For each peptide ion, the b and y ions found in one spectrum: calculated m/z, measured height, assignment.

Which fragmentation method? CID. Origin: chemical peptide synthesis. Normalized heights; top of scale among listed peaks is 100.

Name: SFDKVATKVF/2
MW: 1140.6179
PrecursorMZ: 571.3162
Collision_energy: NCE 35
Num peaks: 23
166.086 1 y1
235.108 11 b2
265.155 12 y2
283.171 1 y5^2
324.671 1 b6^2
350.135 8 b3
393.250 6 y3
396.753 4 y7^2
439.243 6 b8^2
454.266 10 y8^2
478.230 7 b4
488.777 100 b9^2
494.297 9 y4
527.800 5 y9^2
565.334 1 y5
577.298 11 b5
648.335 12 b6
664.403 15 y6
749.383 16 b7
792.498 8 y7
877.478 29 b8
907.525 9 y8
976.546 7 b9

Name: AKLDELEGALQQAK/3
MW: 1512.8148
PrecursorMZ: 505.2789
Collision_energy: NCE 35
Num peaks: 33
147.113 3 y1
200.139 9 b2
218.150 8 y2
237.637 2 y4^2
294.179 25 y5^2
313.223 4 b3
329.698 12 y6^2
335.692 5 b6^2
346.208 23 y3
358.208 59 y7^2
400.213 47 b7^2
422.730 22 y8^2
428.250 15 b4
464.243 70 b9^2
474.267 100 y4
479.272 4 y9^2
520.785 42 b10^2
543.793 10 y10^2
557.293 8 b5
584.814 30 b11^2
587.351 73 y5
601.307 3 y11^2
648.843 36 b12^2
657.849 8 y12^2
658.388 14 y6
670.377 20 b6
684.362 57 b13^2
715.410 45 y7
799.420 39 b7
844.452 6 y8
856.441 11 b8
927.478 25 b9
1040.562 4 b10

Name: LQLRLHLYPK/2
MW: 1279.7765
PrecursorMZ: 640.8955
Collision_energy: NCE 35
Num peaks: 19
242.150 1 b2
244.166 29 y2
355.234 2 b3
381.243 3 b6^2
407.229 12 y3
437.785 8 b7^2
511.335 2 b4
519.316 14 b8^2
520.313 7 y4
567.843 6 b9^2
584.353 2 y9^2
624.419 5 b5
657.372 2 y5
761.478 10 b6
770.456 1 y6
874.562 23 b7
926.557 1 y7
1037.625 100 b8
1039.641 5 y8

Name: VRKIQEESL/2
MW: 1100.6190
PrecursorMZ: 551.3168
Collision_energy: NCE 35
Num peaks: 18
219.134 21 y2
256.177 13 b2
313.211 5 b5^2
348.177 7 y3
377.732 13 b6^2
384.272 13 b3
442.253 73 b7^2
477.219 73 y4
485.769 100 b8^2
497.356 39 b4
501.783 4 y8^2
605.278 8 y5
625.414 54 b5
718.362 2 y6
754.457 44 b6
846.457 12 y7
883.500 42 b7
970.532 2 b8

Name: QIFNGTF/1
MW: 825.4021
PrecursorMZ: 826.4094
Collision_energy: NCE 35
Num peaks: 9
242.150 3 b2
324.155 2 y3
389.218 22 b3
438.198 11 y4
503.261 22 b4
560.283 21 b5
585.267 100 y5
661.330 81 b6
698.351 5 y6

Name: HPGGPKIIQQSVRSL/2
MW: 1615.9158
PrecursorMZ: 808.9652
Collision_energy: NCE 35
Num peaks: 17
235.119 4 b2
561.336 1 y5
572.317 2 b11^2
634.888 3 y11^2
663.399 4 y12^2
689.394 1 y6
691.909 45 y13^2
699.902 1 b13^2
740.436 62 y14^2
743.418 8 b14^2
800.478 100 b8
817.453 2 y7
930.537 4 y8
1043.621 2 y9
1268.769 1 y11
1325.790 20 y12
1382.811 26 y13

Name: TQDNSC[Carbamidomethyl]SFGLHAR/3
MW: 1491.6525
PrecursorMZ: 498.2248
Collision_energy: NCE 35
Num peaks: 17
230.114 10 b2
246.156 1 y2
277.164 2 y5^2
345.140 2 b3
350.698 2 y6^2
383.215 4 y3
394.214 3 y7^2
459.183 5 b4
474.229 4 y8^2
517.745 4 y9^2
553.320 6 y5
574.767 13 y10^2
624.259 3 b11^2
632.280 100 y11^2
696.310 3 y12^2
700.389 2 y6
787.421 2 y7

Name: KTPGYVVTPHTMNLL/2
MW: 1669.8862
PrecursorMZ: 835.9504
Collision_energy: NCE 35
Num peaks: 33
327.203 1 b3
359.229 2 y3
413.218 2 y7^2
463.742 2 y8^2
472.266 1 b9^2
490.269 4 y4
513.276 2 y9^2
547.287 5 b5
591.317 7 y5
644.342 2 y11^2
646.356 5 b6
656.840 5 b12^2
672.853 3 y12^2
713.861 39 b13^2
721.379 36 y13^2
728.376 8 y6
745.424 13 b7
770.403 100 b14^2
771.903 32 y14^2
825.429 26 y7
846.472 10 b8
926.476 20 y8
943.525 2 b9
1025.545 14 y9
1080.584 6 b10
1124.613 8 y10
1181.631 4 b11
1287.677 3 y11
1312.672 3 b12
1344.698 1 y12
1426.715 1 b13
1441.751 14 y13
1542.798 6 y14

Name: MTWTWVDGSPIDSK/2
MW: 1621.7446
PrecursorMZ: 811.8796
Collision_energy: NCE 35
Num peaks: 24
234.145 2 y2
349.172 14 y3
419.175 4 b3
462.256 1 y4
520.222 14 b4
552.272 2 y10^2
559.309 58 y5
602.796 1 y11^2
646.341 20 y6
695.836 23 y12^2
703.362 50 y7
706.302 16 b5
746.359 5 y13^2
818.389 37 y8
917.457 100 y9
920.397 19 b7
977.419 7 b8
1064.451 20 b9
1103.537 55 y10
1204.584 31 y11
1274.587 11 b11
1389.614 9 b12
1390.664 15 y12
1476.646 3 b13

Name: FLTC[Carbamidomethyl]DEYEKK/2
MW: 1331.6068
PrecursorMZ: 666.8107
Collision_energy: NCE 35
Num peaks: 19
261.160 11 b2
275.208 11 y2
362.207 5 b3
404.250 2 y3
486.211 4 y7^2
522.238 2 b4
536.734 100 y8^2
567.314 11 y4
593.758 23 b9^2
637.265 14 b5
696.356 23 y5
766.308 3 b6
811.383 18 y6
929.371 2 b7
971.414 28 y7
1058.414 12 b8
1072.462 75 y8
1185.546 2 y9
1186.509 5 b9

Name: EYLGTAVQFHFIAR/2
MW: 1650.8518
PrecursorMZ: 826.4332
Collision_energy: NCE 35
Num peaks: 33
246.156 6 y2
293.113 8 b2
359.240 14 y3
406.197 3 b3
459.751 3 y7^2
463.219 6 b4
506.309 39 y4
509.285 11 y8^2
544.804 22 y9^2
564.266 8 b5
573.783 8 b10^2
595.327 25 y10^2
623.838 89 y11^2
635.304 14 b6
643.367 56 y5
680.380 100 y12^2
703.859 3 b12^2
734.372 17 b7
739.377 8 b13^2
761.912 33 y13^2
790.436 81 y6
862.430 6 b8
918.494 97 y7
1009.499 6 b9
1017.563 81 y8
1088.600 56 y9
1146.558 19 b10
1189.648 11 y10
1246.669 36 y11
1293.626 8 b11
1359.753 6 y12
1406.710 11 b12
1477.747 17 b13